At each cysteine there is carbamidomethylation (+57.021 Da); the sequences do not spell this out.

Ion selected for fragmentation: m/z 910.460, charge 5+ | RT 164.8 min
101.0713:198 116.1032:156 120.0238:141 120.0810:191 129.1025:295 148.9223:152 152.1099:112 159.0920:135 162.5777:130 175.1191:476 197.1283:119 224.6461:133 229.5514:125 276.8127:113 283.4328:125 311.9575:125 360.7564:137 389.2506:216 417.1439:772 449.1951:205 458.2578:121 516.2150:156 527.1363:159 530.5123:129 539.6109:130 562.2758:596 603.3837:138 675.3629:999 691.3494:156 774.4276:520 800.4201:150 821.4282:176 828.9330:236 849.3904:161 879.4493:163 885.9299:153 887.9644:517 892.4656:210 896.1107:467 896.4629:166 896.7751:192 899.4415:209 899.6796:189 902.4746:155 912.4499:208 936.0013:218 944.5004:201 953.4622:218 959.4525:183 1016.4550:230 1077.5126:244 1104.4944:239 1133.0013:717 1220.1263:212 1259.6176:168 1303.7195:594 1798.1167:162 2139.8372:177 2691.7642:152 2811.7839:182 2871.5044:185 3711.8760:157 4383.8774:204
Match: SEMTPEELQKREEEEFNTGPLSVLTQSVKNNTQVLINCR
Reliability: probable, 90%
Molecular formula: C191H315N55O69S2 | Monoisotopic mass: 4547.2272 Da | Share of listed intensity explained: 38% | Taxon: Homo sapiens | Neutral mass: 4547.264 Da | Residues the ladder does not order: S1-T18, P20-V23, T25-T32, N37-C38
Assignments: 675.3629 -> y5, 1133.0013 -> b19++, 562.2758 -> y4, 774.4276 -> y6, 887.9644 -> y15++, 175.1191 -> y1, 1104.4944 -> b18++, 828.9330 -> y14-NH3++, 936.0013 -> y16-NH3++, 449.1951 -> y3, 944.5004 -> y16++, 101.0713 -> Q immonium, 120.0810 -> F immonium, 879.4493 -> y15-NH3++, 902.4746 -> y7

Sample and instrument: Source organism: Homo sapiens. Conditions of this sample: strain: K562; material: cytoplasmic fraction; extract: total protein; method: nanoLC-MS/MS Q Exactive Plus, data-dependent. Proteolysis: trypsin. The method of fragmentation was HCD.